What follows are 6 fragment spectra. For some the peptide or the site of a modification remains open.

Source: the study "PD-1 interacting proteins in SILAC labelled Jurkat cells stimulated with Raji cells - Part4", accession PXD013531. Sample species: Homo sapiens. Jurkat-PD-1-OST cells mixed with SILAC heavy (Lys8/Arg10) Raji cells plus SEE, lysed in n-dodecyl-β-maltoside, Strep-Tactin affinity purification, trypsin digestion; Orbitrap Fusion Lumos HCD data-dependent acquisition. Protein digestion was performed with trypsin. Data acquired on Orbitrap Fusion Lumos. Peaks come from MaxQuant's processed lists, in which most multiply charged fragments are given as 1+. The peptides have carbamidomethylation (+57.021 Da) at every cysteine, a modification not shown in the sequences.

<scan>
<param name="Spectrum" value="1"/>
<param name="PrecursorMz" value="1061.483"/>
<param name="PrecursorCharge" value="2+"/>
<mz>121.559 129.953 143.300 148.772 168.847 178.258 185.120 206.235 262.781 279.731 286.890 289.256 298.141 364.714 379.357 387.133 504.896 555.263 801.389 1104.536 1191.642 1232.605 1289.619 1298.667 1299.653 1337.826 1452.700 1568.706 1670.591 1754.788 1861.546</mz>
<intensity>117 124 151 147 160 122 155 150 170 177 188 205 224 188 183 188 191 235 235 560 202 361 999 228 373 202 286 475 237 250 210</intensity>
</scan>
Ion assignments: {"298.141": "b3+", "555.263": "b5+", "801.389": "y6+", "1104.536": "y9+", "1232.605": "y10+", "1289.619": "y11+", "1452.700": "y12+"}
Potential peptides:
1. APEAWDYGQGFVNEEMIR[+10.0083]: 90%
Mods: a heavy SILAC label on R18
Bonds covered: 7 of 17
Protein: NADH-cytochrome b5 reductase 3 (CYB5R3, P00387)
Location: 242-259
Organism: Homo sapiens

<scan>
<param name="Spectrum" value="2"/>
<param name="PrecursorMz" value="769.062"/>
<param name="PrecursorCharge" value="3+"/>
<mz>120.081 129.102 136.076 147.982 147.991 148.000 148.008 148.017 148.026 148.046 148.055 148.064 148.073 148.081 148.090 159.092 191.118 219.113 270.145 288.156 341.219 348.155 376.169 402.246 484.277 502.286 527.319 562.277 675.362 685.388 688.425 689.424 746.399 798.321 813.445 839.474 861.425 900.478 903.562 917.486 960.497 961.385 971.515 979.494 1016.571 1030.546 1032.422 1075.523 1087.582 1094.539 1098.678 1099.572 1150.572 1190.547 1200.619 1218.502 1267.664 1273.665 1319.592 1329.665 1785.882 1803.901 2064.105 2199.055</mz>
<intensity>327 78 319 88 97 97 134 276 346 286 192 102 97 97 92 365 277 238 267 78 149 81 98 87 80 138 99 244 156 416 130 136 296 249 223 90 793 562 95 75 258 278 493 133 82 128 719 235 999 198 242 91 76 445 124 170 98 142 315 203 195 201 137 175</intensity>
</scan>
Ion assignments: {"120.081": "imm. F", "270.145": "b3-H2O+", "288.156": "b3+", "376.169": "internal PMF", "484.277": "b5-H2O+", "502.286": "b5+", "527.319": "y4+", "685.388": "y6+", "813.445": "y7+", "900.478": "y8+", "971.515": "y9+", "1099.572": "y10+", "1200.619": "y11+", "1329.665": "y12+", "1785.882": "y16-H2O+", "1803.901": "y16+"}
Potential peptides:
1. STVLTPMFVETQASQGTLQTR[+10.0083]: 99%
Mods: a heavy SILAC label on R21
Bonds covered: 10 of 20
Protein: DNA-dependent protein kinase catalytic subunit (PRKDC, P78527)
Location: 2599-2619
Organism: Homo sapiens

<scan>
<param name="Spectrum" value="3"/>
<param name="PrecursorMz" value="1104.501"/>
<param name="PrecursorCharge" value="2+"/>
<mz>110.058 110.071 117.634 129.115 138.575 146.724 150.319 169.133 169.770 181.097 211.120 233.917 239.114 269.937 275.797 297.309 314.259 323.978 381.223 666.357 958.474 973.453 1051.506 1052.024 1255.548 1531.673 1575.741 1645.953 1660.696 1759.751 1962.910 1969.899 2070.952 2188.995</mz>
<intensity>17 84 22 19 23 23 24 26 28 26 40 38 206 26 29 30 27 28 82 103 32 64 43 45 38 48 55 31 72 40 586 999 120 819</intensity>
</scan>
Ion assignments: {"110.071": "imm. H", "211.120": "a2+", "239.114": "b2+", "666.357": "y5+", "1255.548": "y10+", "1531.673": "y12+", "1660.696": "y13+", "1759.751": "y14+", "1969.899": "y16+", "2070.952": "y17+"}
Potential peptides:
1. HTPLVEFEEEESDK[+8.0142]R[+10.0083]ESE: 80%

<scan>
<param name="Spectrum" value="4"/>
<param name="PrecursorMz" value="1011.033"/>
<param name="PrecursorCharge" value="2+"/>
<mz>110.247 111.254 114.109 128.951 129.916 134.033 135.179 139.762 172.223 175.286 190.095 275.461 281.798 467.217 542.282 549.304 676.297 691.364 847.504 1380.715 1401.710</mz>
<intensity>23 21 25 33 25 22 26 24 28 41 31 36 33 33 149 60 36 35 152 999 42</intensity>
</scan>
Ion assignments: {"542.282": "b5+", "847.504": "y7+", "1380.715": "y12+"}
Potential peptides:
1. DLELAVPGTYDPNQPIIR[+10.0083]: 60%

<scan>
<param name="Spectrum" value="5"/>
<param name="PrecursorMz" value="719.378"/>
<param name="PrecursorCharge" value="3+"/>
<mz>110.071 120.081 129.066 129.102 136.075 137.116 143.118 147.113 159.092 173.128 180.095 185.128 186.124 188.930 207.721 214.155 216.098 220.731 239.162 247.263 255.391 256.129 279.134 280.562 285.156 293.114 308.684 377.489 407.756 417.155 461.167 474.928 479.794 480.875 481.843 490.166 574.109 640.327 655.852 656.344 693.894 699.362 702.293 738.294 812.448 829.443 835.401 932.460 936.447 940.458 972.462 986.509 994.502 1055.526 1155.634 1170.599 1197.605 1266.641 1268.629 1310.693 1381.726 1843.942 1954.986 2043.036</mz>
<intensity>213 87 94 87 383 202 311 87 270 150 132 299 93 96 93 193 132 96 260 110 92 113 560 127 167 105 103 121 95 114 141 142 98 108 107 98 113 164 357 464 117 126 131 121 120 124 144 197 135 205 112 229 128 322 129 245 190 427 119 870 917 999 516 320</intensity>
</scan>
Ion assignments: {"136.075": "imm. Y", "185.128": "b2+", "655.852": "y10++", "829.443": "y13++", "835.401": "y6+", "986.509": "b17++", "1310.693": "y10+", "1381.726": "y11+", "1843.942": "y15+", "1954.986": "b17-NH3+", "2043.036": "y17+"}
Potential peptides:
1. LAQGEYIAPEK[+8.0142]IENIYMR[+10.0083]: 85%
Mods: a heavy SILAC label on K11 and a heavy SILAC label on R18
Bonds covered: 8 of 17
Protein: Long-chain-fatty-acid--CoA ligase 1 (ACSL1, P33121)
Location: 562-579
Organism: Homo sapiens

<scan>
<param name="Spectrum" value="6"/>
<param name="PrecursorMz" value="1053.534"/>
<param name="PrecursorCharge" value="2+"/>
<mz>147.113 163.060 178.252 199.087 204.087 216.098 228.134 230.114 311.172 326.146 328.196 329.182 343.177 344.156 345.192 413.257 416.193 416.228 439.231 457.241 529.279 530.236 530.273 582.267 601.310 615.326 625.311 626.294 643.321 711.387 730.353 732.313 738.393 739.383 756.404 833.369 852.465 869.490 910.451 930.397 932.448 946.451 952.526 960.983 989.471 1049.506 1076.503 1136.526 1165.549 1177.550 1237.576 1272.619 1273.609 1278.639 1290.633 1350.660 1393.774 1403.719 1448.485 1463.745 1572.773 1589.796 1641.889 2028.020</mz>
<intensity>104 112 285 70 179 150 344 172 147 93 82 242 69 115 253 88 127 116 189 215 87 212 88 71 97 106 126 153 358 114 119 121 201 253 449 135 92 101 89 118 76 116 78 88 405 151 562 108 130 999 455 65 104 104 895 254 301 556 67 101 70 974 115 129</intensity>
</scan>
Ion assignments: none made
Potential peptides: no peptide assigned